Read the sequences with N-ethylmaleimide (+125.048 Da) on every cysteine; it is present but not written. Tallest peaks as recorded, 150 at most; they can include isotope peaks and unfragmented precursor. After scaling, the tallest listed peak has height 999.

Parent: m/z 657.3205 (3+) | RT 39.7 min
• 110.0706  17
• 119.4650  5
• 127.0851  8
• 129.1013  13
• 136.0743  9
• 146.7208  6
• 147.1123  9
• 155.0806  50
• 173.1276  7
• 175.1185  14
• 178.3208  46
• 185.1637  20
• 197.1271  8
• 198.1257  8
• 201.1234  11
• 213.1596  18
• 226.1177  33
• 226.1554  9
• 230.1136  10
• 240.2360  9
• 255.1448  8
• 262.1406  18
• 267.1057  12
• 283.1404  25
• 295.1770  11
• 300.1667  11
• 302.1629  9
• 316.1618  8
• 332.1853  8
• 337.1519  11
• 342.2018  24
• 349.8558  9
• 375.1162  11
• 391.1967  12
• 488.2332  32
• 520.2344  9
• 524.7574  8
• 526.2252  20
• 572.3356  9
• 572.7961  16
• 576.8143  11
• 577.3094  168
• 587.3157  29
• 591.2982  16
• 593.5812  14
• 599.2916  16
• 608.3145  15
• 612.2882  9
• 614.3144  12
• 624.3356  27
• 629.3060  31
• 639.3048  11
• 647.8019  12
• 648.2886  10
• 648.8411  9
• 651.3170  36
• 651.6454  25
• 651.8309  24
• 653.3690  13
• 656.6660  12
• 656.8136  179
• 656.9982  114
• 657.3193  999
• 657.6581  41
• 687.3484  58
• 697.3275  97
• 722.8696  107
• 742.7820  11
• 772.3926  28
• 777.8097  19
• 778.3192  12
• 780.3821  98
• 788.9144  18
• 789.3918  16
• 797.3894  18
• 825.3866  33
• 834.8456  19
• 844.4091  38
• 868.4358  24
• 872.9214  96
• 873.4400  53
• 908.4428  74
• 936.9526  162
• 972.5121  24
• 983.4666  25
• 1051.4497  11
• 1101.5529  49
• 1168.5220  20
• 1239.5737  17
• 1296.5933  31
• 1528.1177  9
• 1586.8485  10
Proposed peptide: PGAGQDAASAAGARPDPFASR [99%]
Matched intensity: 63%
Precursor neutral mass: 1968.940 Da
Specificity: one end was not made by the enzyme
Stretches of unproven order: A11-R14, P15-D16, P17-S20
Explained peaks:
- y(1), 175.12
- y(5), 577.31
- y(7), 789.39
- y(11)^2+, 572.80
- y(12)^2+, 608.31
- y(13)^2+, 651.83
- y(14)^2+, 687.35
- y(15)^2+, 722.87
- y(16)^2+, 780.38
- y(17)^2+, 844.41
- y(18)^2+, 872.92
- y(19)^2+, 908.44
- y(20)^2+, 936.95
- b(2), 155.08
- b(3), 226.12
- b(4), 283.14
- b(6), 526.23
- b(16)^2+, 697.33
- y(3)-NH3, 316.16
- a(2), 127.09
- a(3), 198.13
- a(4), 255.14
- p-H2O^3+, 651.32
- p^3+, 657.32
- int(AAS), 230.11
- p-H2O^3+ 13C, 651.65
- p^3+ 13C, 657.66

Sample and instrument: Organisms in this study: Yarrowia lipolytica and Rhodotorula toruloides. Recorded for this sample: strain: IFO0880; material: cells; method: label-free data-dependent acquisition, Orbitrap Fusion Lumos. Enzyme used for proteolysis: trypsin. Fragmentation by HCD.